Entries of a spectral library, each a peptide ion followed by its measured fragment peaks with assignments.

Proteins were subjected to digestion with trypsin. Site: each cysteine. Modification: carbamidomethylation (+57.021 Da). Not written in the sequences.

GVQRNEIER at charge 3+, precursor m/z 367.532
84.0448	6	imm. E-H2O
84.0814	19	?
86.0970	25	imm. L/I
88.0397	11	?
96.0940	1	?
101.0711	4	imm. Q
102.0554	1	imm. E
105.0659	6	?
107.7305	2	?
110.0713	17	?
112.0874	1	imm. R-NH3
115.0869	2	?
116.0704	2	?
129.1022	99	a2
130.0863	2	?
136.0756	28	?
141.1021	5	?
147.1126	6	?
157.0967	12	b2
158.0921	6	y1-NH3
165.0547	17	?
175.1189	22	y1
181.0604	2	?
182.0811	46	?
182.1287	5	?
183.1126	6	?
184.2279	1	?
186.1245	1	?
187.1043	1	?
195.0880	2	?
197.1280	6	?
201.1233	100	?
204.1338	12	?
204.6512	2	?
210.1235	4	?
213.0983	1	?
216.0985	2	?
229.1185	9	?
252.6312	2	?
254.1859	30	?
257.1972	6	?
262.6994	28	?
268.1385	2	?
268.1833	1	?
273.1357	2	?
276.6966	2	?
281.1489	6	?
284.1027	4	?
287.1337	2	y2-NH3
296.1966	7	?
301.1292	24	?
304.1615	11	y2
309.1734	12	?
314.1628	2	?
323.1825	1	?
332.6547	5	?
341.1928	17	?
347.1600	1	?
349.6831	11	?
353.2188	1	?
356.2658	6	?
357.6813	1	?
358.1820	2	?
358.7206	8	?
375.2380	2	?
376.1593	2	?
385.2000	2	?
385.7012	2	?
399.2097	1	b7++
405.2238	1	?
408.7212	9	y6++
417.2448	11	y3
424.2917	2	?
452.2866	2	?
453.3177	2	?
455.2308	2	b8-NH3++
455.7242	4	?
463.7445	18	b8++
464.2372	28	y7-NH3++
469.2198	10	?
472.7485	80	y7++
497.2535	1	?
497.7594	5	?
504.2561	46	?
507.2379	1	?
528.2556	4	int QRNE
535.3628	2	?
546.2827	2	y4
552.3848	13	?
561.2946	9	?
566.2454	1	?
567.2513	4	?
617.3381	4	?
627.3304	2	?
641.3310	1	?
660.3242	5	y5
684.3396	2	b6
698.3450	1	?
770.3802	4	?
947.0848	1	?
Posterior probability: 99%

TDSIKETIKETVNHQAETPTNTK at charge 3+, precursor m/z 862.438
204.0862	6	?
217.0825	7	b2
223.1552	72	?
248.1601	13	y2
251.1499	80	?
252.1087	7	int NH
286.1034	14	b3-H2O
286.1568	5	?
302.3397	10	?
304.1129	26	b3
308.1719	5	?
362.2032	6	y3
379.2086	6	?
385.2266	4	?
389.1999	5	?
399.1886	17	b4-H2O
494.2338	15	?
560.3041	32	y5
563.7751	15	y10++
574.3341	33	?
661.3470	8	y6
670.3288	5	y12++
672.3236	5	?
673.3748	4	b12++
674.3359	13	b6
710.3079	26	?
720.8582	5	y13++
723.7060	14	?
730.3664	4	?
761.7336	6	?
775.3865	6	b7
776.9048	4	?
781.3802	7	?
784.7446	6	?
784.9069	5	?
785.3964	17	?
790.4101	54	b14-NH3++
790.8955	4	?
791.0759	7	?
798.9146	18	b14++
799.4161	21	b14++ isotope
807.4203	8	?
808.4051	6	?
809.3782	34	?
830.4051	5	?
839.9191	5	?
842.0858	4	?
844.4185	5	y8-NH3
845.4370	6	?
847.7708	7	?
848.1040	24	?
849.4308	8	y15++
850.7629	16	?
851.4197	6	?
852.9261	27	?
856.1176	4	?
856.4398	45	parent-H2O+++
856.7656	94	parent-NH3+++
870.4446	5	b8-H2O
888.4604	7	b8
889.4507	6	b16-H2O++
898.4620	14	b16++
905.9739	5	y16++
906.4733	6	y16++ isotope
914.4682	83	?
939.9682	5	?
956.4813	16	y17++
962.9932	15	b17++
963.4550	6	?
971.4822	5	y9-H2O
972.4670	6	y9-NH3
989.4829	19	y9
991.5038	6	?
1004.5013	7	b18-H2O++
1012.4948	5	y18-NH3++
1013.5330	41	?
1014.0079	20	?
1021.0099	42	y18++
1043.0043	7	?
1077.0570	5	?
1085.0591	27	y19++
1115.5951	17	?
1126.5309	13	y10
1128.5638	13	b10-NH3
1145.6052	5	b10
1149.0710	5	?
1149.5507	23	?
1161.5895	5	?
1169.5764	8	b21++
1185.6161	5	?
1198.1285	4	?
1211.5964	4	b22-NH3++
1216.6371	4	?
1229.6085	20	b11-NH3
1240.5905	7	y11
1344.6351	8	?
1345.6819	15	?
1415.6807	6	?
1472.6981	100	?
1585.7659	5	?
Posterior probability: 99%

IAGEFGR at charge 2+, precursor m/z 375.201
69.0705	3	?
70.0658	3	?
72.0814	12	?
82.7491	1	?
84.0449	1	imm. E-H2O
84.0811	6	?
86.0969	100	imm. L/I
87.0558	2	?
102.0552	3	imm. E
104.0531	1	?
120.0806	7	imm. F
129.1022	10	?
130.0861	2	?
136.0754	8	?
147.1129	6	?
157.1334	31	a2
158.0918	3	y1-NH3
173.1284	2	?
175.1190	10	y1
185.1282	13	b2
185.1642	1	?
187.0711	1	int GE
187.1069	4	?
207.1123	2	?
235.1451	4	?
248.1601	2	?
302.3010	1	?
347.2308	2	?
362.1840	3	y3-NH3
379.2089	11	y3
387.2702	4	?
488.2823	4	?
508.2503	3	y4
516.3136	2	?
565.2722	30	y5
636.3094	22	y6
Posterior probability: 98%

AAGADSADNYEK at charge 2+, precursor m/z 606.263
84.0814	24	imm. K-NH3
85.0290	5	?
86.0967	13	?
101.0710	20	int AG-CO
101.1074	5	imm. K
110.0713	18	?
115.0868	96	a2
120.0808	5	?
129.0555	5	?
129.0659	39	int AG
129.1021	82	y1-H2O
130.0861	13	y1-NH3
136.0756	37	imm. Y
143.0814	100	b2
145.0959	4	?
147.1127	39	y1
155.0814	11	?
156.0764	3	?
169.0966	6	?
173.1278	21	?
175.1184	18	?
187.0704	3	int AD
199.1435	3	?
200.1027	97	b3
207.1125	18	?
216.0976	4	?
225.0433	6	?
226.1183	5	?
229.1198	3	?
230.0772	6	int DN
232.1394	6	?
235.1061	3	?
239.0947	14	?
243.1450	31	a4
244.0934	27	int GAD
244.1653	11	?
258.1449	7	y2-H2O
262.0832	4	?
271.1390	14	b4
275.1688	3	?
276.1539	12	y2
299.1234	16	?
301.1128	3	int ADN
312.0251	3	?
315.1301	7	int AGAD
317.1318	3	?
331.1302	4	?
360.1996	5	?
370.6999	3	?
386.1628	4	b5
393.2118	5	?
393.7083	4	?
407.2280	3	?
411.1862	3	?
439.2194	11	y3
471.7010	3	?
503.1703	3	?
524.7496	6	?
526.2231	6	b7-H2O
538.6052	5	?
541.3640	4	?
553.2649	23	y4
569.7971	4	?
573.3044	10	?
574.2952	4	?
575.2928	16	?
575.7344	16	?
584.2830	4	?
597.2602	5	parent-H2O++
599.6341	4	?
648.3435	6	?
649.3476	7	?
655.3278	4	?
668.2858	27	y5
702.8257	12	?
733.3383	16	?
739.3250	36	y6
742.8512	4	?
743.3516	17	?
750.3821	52	?
807.3983	19	?
826.3577	62	y7
862.3923	3	?
923.3549	4	?
924.3569	6	y8-NH3
941.3840	95	y8
951.4241	5	?
971.5326	5	?
976.4278	12	?
977.4099	5	?
1012.4265	20	y9
1051.4124	3	?
1069.4419	77	y10
Posterior probability: 99%